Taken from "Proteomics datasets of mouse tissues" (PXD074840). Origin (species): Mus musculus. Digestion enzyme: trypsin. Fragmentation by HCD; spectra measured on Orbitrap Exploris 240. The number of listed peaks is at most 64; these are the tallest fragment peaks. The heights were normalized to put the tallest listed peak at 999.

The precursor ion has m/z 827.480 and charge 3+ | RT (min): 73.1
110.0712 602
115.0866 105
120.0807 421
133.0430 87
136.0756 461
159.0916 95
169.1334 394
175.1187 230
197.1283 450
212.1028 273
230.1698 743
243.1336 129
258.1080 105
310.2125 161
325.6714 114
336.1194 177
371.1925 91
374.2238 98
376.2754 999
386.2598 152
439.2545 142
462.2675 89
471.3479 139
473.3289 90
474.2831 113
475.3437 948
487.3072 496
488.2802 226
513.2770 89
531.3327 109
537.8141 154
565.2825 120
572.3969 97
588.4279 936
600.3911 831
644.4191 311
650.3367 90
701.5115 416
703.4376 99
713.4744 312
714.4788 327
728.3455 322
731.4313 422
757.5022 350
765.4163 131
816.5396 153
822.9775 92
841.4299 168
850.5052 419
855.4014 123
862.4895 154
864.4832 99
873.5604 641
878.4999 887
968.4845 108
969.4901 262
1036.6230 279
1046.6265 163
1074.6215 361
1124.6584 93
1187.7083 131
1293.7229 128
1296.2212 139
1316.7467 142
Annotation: 376.2754: y1, 475.3437: y2, 588.4279: y3, 701.5115: y4, 816.5396: y5, 873.5604: y6, 1036.6230: y7, 1293.7229: y9, 471.3479: b2, 600.3911: b3, 731.4313: b4, 878.4999: b5, 488.2802: b6++, 1074.6215: b7, 537.8141: b7++, 1187.7083: b8, 1316.7467: b9, 572.3969: a3, 703.4376: a4, 850.5052: a5, 1046.6265: a7, 169.1334: internal PV-CO, 197.1283: internal PV, 243.1336: internal IE, 258.1080: internal EQ, 310.2125: internal PVI, 336.1194: internal YGD, 371.1925: internal IEQ, 439.2545: internal PVIE, 487.3072: internal K[TMT6plex]E, 765.4163: internal K[TMT6plex]EMF, 120.0807: immonium F, 136.0756: immonium Y, 230.1698: whole tag
ID: LK[TMT6plex]EMFPVIEQYGDILVK[TMT6plex]
Posterior probability: 0.99
Molecular formula: C111[13C]8H192N22[15N]2O30S; Calculated monoisotopic mass: 2479.4166 Da; Share of listed intensity explained: 70%; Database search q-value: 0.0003; Observed mass: 2479.418 Da; Stretches of unproven order: L1-K2